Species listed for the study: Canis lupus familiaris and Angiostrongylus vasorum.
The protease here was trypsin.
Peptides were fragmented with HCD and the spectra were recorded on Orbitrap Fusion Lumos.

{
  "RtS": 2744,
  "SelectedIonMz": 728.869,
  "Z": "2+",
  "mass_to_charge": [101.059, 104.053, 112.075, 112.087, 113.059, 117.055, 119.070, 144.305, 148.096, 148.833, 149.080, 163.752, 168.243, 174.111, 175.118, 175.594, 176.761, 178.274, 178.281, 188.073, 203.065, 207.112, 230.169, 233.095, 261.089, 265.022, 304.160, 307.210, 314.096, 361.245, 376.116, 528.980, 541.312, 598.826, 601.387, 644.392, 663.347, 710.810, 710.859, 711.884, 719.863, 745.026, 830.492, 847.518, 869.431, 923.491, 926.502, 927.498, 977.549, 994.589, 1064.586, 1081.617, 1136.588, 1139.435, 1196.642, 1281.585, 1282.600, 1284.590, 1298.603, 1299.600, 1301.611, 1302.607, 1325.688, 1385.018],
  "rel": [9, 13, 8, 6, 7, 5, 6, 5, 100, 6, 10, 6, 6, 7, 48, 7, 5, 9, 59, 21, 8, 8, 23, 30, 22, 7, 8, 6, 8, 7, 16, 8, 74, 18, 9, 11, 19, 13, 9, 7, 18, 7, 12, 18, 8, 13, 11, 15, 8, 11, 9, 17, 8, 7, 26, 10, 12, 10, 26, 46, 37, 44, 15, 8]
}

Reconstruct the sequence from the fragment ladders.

With m/z 728.869 and charge 2+, the precursor has a neutral mass of 1455.723 Da.

From the C-terminus, the y series, with water plus one proton (19.018) as its origin:
y1 175.118: +156.100 = R
y2 304.160: +129.042 = E
y 847.518: +543.358 = unidentified residues
y 994.589: +147.071 = F
y 1081.617: +87.028 = S
y 1196.642: +115.025 = D
y 1325.688: +129.046 = E
From the last y ion to the whole peptide (MH+): 131.04 = M

b series read N-terminus first; origin at a proton (1.007):
b2 261.089: +260.082 = a gap that fits E + M (order open)
b3 376.116: +115.027 = D

Reading, N- to C-terminus: MEDSF(543.358 Da)ER (unresolved stretches are given as masses).

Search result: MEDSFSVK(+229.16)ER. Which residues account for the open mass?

SVK(+229.16) weighs 543.358, for the gap of 543.358.
The whole peptide comes to 1455.723 Da, against 1455.723 measured.

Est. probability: 0.99
Marked peaks:
175.118 → y1
304.160 → y2
847.518 → y5
994.589 → y6
1081.617 → y7
541.312 → y7(2+)
1196.642 → y8
598.826 → y8(2+)
1325.688 → y9
663.347 → y9(2+)
261.089 → b2
376.116 → b3
644.392 → y3-NH3
830.492 → y5-NH3
1064.586 → y7-NH3
233.095 → a2
719.863 → precursor-H2O(2+)
104.053 → Imm-M
112.087 → Imm-R-NH3
230.169 → intact tag